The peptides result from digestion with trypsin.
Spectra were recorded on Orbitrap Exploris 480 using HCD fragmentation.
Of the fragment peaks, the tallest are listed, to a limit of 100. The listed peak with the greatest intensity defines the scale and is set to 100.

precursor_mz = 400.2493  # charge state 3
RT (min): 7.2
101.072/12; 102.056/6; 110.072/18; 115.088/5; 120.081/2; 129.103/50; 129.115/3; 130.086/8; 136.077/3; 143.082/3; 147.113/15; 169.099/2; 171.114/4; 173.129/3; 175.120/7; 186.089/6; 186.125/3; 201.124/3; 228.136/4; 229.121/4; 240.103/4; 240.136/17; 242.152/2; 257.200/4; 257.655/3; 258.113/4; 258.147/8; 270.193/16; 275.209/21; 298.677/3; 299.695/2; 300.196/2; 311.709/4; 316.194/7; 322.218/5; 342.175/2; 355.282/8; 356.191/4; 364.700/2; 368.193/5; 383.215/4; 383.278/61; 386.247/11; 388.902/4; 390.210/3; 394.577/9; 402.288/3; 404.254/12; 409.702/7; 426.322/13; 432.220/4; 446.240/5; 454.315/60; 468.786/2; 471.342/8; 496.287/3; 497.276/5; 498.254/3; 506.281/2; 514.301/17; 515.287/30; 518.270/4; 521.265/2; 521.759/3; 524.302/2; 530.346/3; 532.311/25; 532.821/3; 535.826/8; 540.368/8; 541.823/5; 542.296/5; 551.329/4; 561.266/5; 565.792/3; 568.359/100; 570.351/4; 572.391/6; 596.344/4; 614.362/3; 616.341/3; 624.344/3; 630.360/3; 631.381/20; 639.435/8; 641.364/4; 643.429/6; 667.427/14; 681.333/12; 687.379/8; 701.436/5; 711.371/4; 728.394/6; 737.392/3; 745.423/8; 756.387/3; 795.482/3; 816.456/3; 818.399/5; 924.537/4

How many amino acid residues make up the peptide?
Peptide length = 10 residues.

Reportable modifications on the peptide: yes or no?
Negative.

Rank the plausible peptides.
* RLLANVQEKK - 0.99

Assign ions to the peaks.
568.359 (b5+); 383.278 (b3+); 454.315 (b4+); 129.103 (y1-H2O+); 515.287 (y4-NH3+); 532.311 (y4+); 275.209 (y2+); 631.381 (y5+); 514.301 (y4-H2O+); 270.193 (b2+); 147.113 (y1+); 667.427 (b6+); 426.322 (a4+); 404.254 (y3+); 101.072 (imm. Q); 394.577 (precursor-NH3+++); 130.086 (y1-NH3+); 745.423 (y6+); 639.435 (a6+); 258.147 (y4-NH3++); 355.282 (a3+); 316.194 (y5++); 186.089 (internal AN); 102.056 (imm. E); 728.394 (y6-NH3+); 257.200 (y2-H2O+); 551.329 (b5-NH3+); 228.136 (internal VQ); 924.537 (b8+); 795.482 (b7+); 257.655 (y4-H2O++); 129.115 (a1+); 816.456 (y7+); 364.700 (y6-NH3++)
Apparently also in the isolation window: AAQLHYQGTGR (3+, m/z 401.21): 143.082 (b2+); 175.120 (y1+); 390.210 (y4+); 518.270 (y5+); 681.333 (y6+); 818.399 (y7+)